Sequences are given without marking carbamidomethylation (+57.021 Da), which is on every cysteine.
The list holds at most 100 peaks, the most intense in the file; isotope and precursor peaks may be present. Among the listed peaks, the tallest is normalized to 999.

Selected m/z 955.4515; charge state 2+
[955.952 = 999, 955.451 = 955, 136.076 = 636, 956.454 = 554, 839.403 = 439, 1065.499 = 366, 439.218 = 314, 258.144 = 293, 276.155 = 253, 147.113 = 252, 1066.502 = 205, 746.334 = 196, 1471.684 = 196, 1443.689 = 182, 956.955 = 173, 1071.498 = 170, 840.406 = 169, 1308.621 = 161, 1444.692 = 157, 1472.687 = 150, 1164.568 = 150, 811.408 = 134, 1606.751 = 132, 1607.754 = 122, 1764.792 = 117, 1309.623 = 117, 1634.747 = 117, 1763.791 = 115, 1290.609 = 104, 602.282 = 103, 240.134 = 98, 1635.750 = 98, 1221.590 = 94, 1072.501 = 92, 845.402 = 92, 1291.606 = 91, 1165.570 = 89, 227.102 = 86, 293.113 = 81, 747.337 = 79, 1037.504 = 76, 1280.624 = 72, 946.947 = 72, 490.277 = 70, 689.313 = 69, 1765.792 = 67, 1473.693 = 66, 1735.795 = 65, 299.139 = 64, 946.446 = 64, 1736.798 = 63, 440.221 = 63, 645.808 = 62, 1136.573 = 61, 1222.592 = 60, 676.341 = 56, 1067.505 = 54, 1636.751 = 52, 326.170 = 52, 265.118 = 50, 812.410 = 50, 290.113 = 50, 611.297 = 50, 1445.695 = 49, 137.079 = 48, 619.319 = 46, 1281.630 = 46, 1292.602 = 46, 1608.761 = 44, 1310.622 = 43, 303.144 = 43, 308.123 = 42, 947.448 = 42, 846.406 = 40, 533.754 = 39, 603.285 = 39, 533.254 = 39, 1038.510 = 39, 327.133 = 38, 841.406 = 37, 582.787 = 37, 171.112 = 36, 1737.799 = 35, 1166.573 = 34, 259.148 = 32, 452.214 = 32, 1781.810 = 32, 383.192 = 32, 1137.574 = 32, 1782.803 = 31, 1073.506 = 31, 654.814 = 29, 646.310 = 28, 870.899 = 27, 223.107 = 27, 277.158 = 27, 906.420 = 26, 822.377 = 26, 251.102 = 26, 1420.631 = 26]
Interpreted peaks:
y1 +K 147.11
y2 +E 276.16
y3 +Y 439.22
y4 +Y 602.28
y5 +S 689.31
y6 +G 746.33
y7 +V 845.40
y9 +PE 1071.50
y12 +EGY 1420.63
b2 +VA 171.11
b4 +YR 490.28
b5 +E 619.32
b6 +G 676.34
b7 +Y 839.40
b9 +PE 1065.50
b9++ 533.25
b10 +V 1164.57
b10++ 582.79
b11 +G 1221.59
b11++ 611.30
b12 +S 1308.62
b12++ 654.81
b13 +Y 1471.68
b14 +Y 1634.75
b15 +E 1763.79
y2-H2O 258.14
b7-NH3 822.38
b12-H2O 1290.61
b12-H2O++ 645.81
a7 811.41
a9 1037.50
a10 1136.57
a12 1280.62
a13 1443.69
a14 1606.75
a15 1735.80
prec-H2O++ 946.45
prec++ 955.45
internal-SY-CO 223.11
internal-PE 227.10
internal-SY 251.10
internal-YE-CO 265.12
internal-GSY-H2O 290.11
internal-YE 293.11
internal-YY-CO 299.14
internal-GSY 308.12
internal-PEV 326.17
internal-YY 327.13
internal-PEVG 383.19
immonium Y 136.08
immonium Y isotope 137.08
y2-H2O isotope 259.15
y2 isotope 277.16
y3 isotope 440.22
b9++ isotope 533.75
y4 isotope 603.29
b12-H2O++ isotope 646.31
y6 isotope 747.34
a7 isotope 812.41
b7 isotope 840.41
b7 2nd isotope 841.41
y7 isotope 846.41
prec-H2O++ isotope 946.95
prec-H2O++ 2nd isotope 947.45
prec++ isotope 955.95
prec++ 2nd isotope 956.45
prec++ 3rd isotope 956.96
a9 isotope 1038.51
b9 isotope 1066.50
b9 2nd isotope 1067.51
y9 isotope 1072.50
y9 2nd isotope 1073.51
a10 isotope 1137.57
b10 isotope 1165.57
b10 2nd isotope 1166.57
b11 isotope 1222.59
a12 isotope 1281.63
b12-H2O isotope 1291.61
b12-H2O 2nd isotope 1292.60
b12 isotope 1309.62
b12 2nd isotope 1310.62
a13 isotope 1444.69
a13 2nd isotope 1445.70
b13 isotope 1472.69
b13 2nd isotope 1473.69
a14 isotope 1607.75
a14 2nd isotope 1608.76
b14 isotope 1635.75
b14 2nd isotope 1636.75
a15 isotope 1736.80
a15 2nd isotope 1737.80
b15 isotope 1764.79
b15 2nd isotope 1765.79
What it could be:
#1 VAYREGYPEVGSYYEK (0.99)
Elemental formula: C88H124N20O28; Monoisotopic mass: 1908.8894 Da; Mass error: -0.5 ppm; Share of listed intensity explained: 98%; Cleavages seen: 12 of 15; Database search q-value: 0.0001; Protein's organism: Roseburia intestinalis; Neutral mass: 1908.888 Da; Residues the ladder does not order: V1-A2, Y3-R4, P8-E9

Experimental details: In terms of species, the sample is from Roseburia intestinalis L1-82. The study asks how the gut Firmicute Roseburia intestinalis degrades dietary β-mannans. Cultures grown on YCFA with glucose or acetylated galactoglucomannan (AcGGM) as sole carbon source were compared by label-free proteomics of gel-fractionated proteins. Experimental condition: strain: L1-82; genome: PRJNA30005; medium: YCFA with 0.5% glucose; time: mid-exponential phase. Enzyme: trypsin. Fragmentation: HCD; instrument: Q Exactive.